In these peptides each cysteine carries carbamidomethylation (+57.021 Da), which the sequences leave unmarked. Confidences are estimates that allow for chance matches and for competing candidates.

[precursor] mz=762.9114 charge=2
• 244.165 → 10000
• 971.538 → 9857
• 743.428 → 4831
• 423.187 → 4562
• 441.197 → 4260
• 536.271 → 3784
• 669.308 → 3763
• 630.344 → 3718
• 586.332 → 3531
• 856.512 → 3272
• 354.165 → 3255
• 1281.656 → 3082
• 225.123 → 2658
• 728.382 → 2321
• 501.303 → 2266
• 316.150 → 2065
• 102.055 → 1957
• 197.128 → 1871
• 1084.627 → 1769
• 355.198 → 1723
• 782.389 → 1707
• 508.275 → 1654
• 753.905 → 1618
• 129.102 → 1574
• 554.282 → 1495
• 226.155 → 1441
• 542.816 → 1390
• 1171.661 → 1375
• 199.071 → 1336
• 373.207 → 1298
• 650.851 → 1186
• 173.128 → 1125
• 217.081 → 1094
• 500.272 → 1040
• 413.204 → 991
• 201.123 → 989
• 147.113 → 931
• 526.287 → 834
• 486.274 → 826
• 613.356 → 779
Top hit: [-17.0265]-QLESIDIIEKEPK 99%
Chemical formula: C68H113N15O24
Monoisotopic mass: 1523.8083 Da
Precursor error: -0.0 ppm
Share of listed intensity explained: 95%
Order taken from the database: Q1-L2
Peak assignments: 147.113 (y1); 244.165 (y2); 373.207 (y3); 501.303 (y4); 630.344 (y5); 743.428 (y6); 856.512 (y7); 971.538 (y8); 486.274 (y8²⁺); 1084.627 (y9); 542.816 (y9²⁺); 1171.661 (y10); 586.332 (y10²⁺); 650.851 (y11²⁺); 225.123 (b2); 354.165 (b3); 441.197 (b4); 554.282 (b5); 669.308 (b6); 782.389 (b7); 1281.656 (b11); 129.102 (y1-H2O); 226.155 (y2-H2O); 355.198 (y3-H2O); 423.187 (b4-H2O); 536.271 (b5-H2O); 197.128 (a2); 413.204 (a4); 526.287 (a5); 753.905 (precursor-H2O²⁺); 173.128 (SI-CO internal); 199.071 (ES-H2O internal); 201.123 (SI internal); 217.081 (ES internal); 316.150 (SID internal); 500.272 (IEKE internal); 102.055 (imm(E))

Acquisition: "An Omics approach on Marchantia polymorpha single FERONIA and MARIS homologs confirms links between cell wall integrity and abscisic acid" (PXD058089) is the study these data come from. Sample: Marchantia polymorpha. Conditions of this sample: run type: fraction series; material: thallus with rhizoids; pooled conditions: Tak-1, Tak-2, Mpfer-1, Mpmri-1; extract: strong cation exchange fractionation; fraction: SCX fraction 7. The proteins had been digested by trypsin. Instrument: Q Exactive Plus, HCD.